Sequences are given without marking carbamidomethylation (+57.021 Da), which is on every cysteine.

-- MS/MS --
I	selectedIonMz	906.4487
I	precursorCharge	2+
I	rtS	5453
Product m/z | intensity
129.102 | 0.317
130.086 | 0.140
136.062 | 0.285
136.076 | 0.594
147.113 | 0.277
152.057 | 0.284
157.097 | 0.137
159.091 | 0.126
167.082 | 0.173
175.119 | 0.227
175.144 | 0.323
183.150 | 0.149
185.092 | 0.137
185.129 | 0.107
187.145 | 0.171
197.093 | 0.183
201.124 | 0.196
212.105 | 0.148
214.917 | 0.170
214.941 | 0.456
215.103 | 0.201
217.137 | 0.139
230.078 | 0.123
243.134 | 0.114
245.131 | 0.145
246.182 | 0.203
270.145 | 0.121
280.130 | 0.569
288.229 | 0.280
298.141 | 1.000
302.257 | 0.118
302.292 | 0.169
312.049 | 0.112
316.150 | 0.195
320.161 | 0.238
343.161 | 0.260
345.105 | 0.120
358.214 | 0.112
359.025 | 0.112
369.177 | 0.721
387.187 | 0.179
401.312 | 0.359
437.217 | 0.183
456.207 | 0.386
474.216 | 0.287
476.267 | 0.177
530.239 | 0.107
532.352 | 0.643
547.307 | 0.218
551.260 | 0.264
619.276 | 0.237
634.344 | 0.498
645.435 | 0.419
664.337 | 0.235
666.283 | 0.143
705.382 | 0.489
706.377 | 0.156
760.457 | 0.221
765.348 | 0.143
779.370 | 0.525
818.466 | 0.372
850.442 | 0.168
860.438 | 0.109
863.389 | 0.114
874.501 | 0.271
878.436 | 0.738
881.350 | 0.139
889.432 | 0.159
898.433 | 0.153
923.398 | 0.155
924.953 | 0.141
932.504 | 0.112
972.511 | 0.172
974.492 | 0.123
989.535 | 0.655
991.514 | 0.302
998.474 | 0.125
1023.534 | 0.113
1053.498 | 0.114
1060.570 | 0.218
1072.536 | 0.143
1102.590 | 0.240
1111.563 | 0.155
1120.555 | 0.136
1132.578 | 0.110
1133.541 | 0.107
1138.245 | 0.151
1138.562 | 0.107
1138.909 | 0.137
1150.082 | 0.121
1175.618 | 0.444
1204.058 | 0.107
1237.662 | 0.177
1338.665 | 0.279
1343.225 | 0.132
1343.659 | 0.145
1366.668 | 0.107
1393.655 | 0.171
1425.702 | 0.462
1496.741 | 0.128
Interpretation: [Acetyl]-ATTASYDELLASATEVK (confident, 99%)
Chemical formula: C78H126N18O31 | Explained intensity: 35% | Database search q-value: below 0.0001 | From protein: Uncharacterized protein (Esi_0185_0037, D7FP45) | Position in protein: 2-18 | Organism: Ectocarpus siliculosus | Precursor neutral mass: 1810.883 Da | Order not fixed by the main ion series: A1-T2, T14-E15
Annotation: 147.113 y1; 246.182 y2; 476.267 y4; 547.307 y5; 634.344 y6; 705.382 y7; 818.466 y8; 1060.570 y10; 1175.618 y11; 1338.665 y12; 1425.702 y13; 1496.741 y14; 215.103 b2; 316.150 b3; 387.187 b4; 474.216 b5; 881.350 b8; 129.102 y1-H2O; 130.086 y1-NH3; 197.093 b2-H2O; 298.141 b3-H2O; 369.177 b4-H2O; 456.207 b5-H2O; 619.276 b6-H2O; 136.076 imm. Y

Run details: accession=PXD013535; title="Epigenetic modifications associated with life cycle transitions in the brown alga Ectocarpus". The sample originates from Ectocarpus siliculosus. The study surveys histone post-translational modifications in the brown alga Ectocarpus by mass spectrometry of gel-purified histones. It combines this census with ChIP-seq and RNA-seq of sporophyte and gametophyte generations to relate histone marks to generation-biased gene expression. The deposited runs are identification runs. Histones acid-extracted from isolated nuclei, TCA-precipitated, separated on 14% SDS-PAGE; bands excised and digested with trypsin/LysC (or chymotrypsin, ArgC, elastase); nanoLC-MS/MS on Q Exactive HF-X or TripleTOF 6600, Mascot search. Sample conditions: strain: Ec32; material: histones from isolated nuclei; extract: acid-extracted histones, SDS-PAGE gel band, protease digest. Cleaved with trypsin. Data were collected with HCD fragmentation on Q Exactive HF-X.